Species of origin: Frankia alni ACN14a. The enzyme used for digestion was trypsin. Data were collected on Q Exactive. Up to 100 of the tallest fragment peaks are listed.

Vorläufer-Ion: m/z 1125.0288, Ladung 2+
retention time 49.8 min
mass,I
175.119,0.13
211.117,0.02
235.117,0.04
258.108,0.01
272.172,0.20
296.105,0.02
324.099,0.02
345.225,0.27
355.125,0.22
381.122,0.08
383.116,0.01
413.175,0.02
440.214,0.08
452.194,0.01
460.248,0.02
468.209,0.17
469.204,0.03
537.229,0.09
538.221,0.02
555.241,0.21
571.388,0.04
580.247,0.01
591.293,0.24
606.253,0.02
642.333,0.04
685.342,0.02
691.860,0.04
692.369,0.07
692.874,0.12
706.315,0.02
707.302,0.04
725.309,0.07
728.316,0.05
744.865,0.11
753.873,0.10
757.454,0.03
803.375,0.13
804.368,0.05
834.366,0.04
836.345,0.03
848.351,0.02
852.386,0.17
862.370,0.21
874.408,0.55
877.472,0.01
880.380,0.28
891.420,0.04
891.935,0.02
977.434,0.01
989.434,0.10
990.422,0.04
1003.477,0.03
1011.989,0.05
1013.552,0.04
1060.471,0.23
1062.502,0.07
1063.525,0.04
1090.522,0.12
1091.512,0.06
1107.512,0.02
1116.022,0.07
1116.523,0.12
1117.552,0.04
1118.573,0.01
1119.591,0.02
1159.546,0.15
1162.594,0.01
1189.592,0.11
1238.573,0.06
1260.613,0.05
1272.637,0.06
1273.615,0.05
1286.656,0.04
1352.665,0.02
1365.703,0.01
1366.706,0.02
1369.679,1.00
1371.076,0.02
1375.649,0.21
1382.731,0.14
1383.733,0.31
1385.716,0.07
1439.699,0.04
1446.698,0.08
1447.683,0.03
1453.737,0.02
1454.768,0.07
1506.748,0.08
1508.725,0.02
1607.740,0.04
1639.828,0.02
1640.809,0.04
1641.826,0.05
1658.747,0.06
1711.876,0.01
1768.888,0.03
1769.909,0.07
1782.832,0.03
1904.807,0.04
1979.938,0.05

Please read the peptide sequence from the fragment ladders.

The precursor m/z of 1125.0288 at charge 2+ translates to a neutral mass of 2248.043 Da.

y-ion series, C-terminus onward, starting at 19.018 (water plus a proton):
y1 175.119: +156.101 = R
y3 345.225: +170.106 = maybe A + V, or G + L/I; order not shown
y4 460.248: +115.023 = D
y5 591.293: +131.045 = M
y6 706.315: +115.022 = D
y7 803.375: +97.060 = P
y8 874.408: +71.033 = A
y9 989.434: +115.026 = D
y10 1060.471: +71.037 = A
y11 1159.546: +99.075 = V
y12 1272.637: +113.091 = L/I
y13 1369.679: +97.042 = P
y14 1506.748: +137.069 = H
How far from the last y ion to MH+? 742.30 = a gap (residues unknown)

In the b series, reading runs from the N-terminus and begins at a proton (1.007):
b ion 355.125: +354.118 = a gap (residues unknown)
b ion 468.209: +113.084 = L/I
b ion 555.241: +87.032 = S
b ion 880.380: +325.139 = a gap (residues unknown)
b ion 977.434: +97.054 = P
b ion 1090.522: +113.088 = L/I
b ion 1189.592: +99.070 = V
b ion 1260.613: +71.021 = A
b ion 1375.649: +115.036 = D
b ion 1446.698: +71.049 = A

Across the two ladders, b 555.241 to the complement of y 1506.748: 188.07 = maybe G + M, or S + T; order not shown

These steps get as far as [gap 354.118]LS[gap 188.07]HPLVADAPDMD[gap 170.106]R, leaving the gaps open. I and L are not distinguished.

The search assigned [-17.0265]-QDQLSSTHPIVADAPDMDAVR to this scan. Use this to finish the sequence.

354.118 = [-17.0265]-QDQ (calculated 354.118)
188.07 = ST (calculated 188.080)
170.106 = AV (calculated 170.106)
The whole peptide comes to 2248.043 Da, against 2248.043 measured.

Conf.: confident, 99%
What each peak is: y1 (175.119) | y3 (345.225) | y4 (460.248) | y5 (591.293) | y6 (706.315) | y7 (803.375) | y8 (874.408) | y9 (989.434) | y10 (1060.471) | y11 (1159.546) | y12 (1272.637) | y13 (1369.679) | y13^2+ (685.342) | y14 (1506.748) | y14^2+ (753.873) | y17^2+ (891.420) | y19^2+ (1011.989) | b3 (355.125) | b4 (468.209) | b5 (555.241) | b8 (880.380) | b9 (977.434) | b10 (1090.522) | b11 (1189.592) | b12 (1260.613) | b13 (1375.649) | b14 (1446.698) | b16 (1658.747) | y13-NH3 (1352.665) | y14-H2O^2+ (744.865) | y19-NH3^2+ (1003.477) | b5-H2O (537.229) | b5-NH3 (538.221) | b7-H2O (725.309) | b8-H2O (862.370) | a4 (440.214) | a8 (852.386) | prec-H2O^2+ (1116.022) | prec-NH3^2+ (1116.523) | int HP (235.117) | int ADA (258.108) | int SSTH (413.175)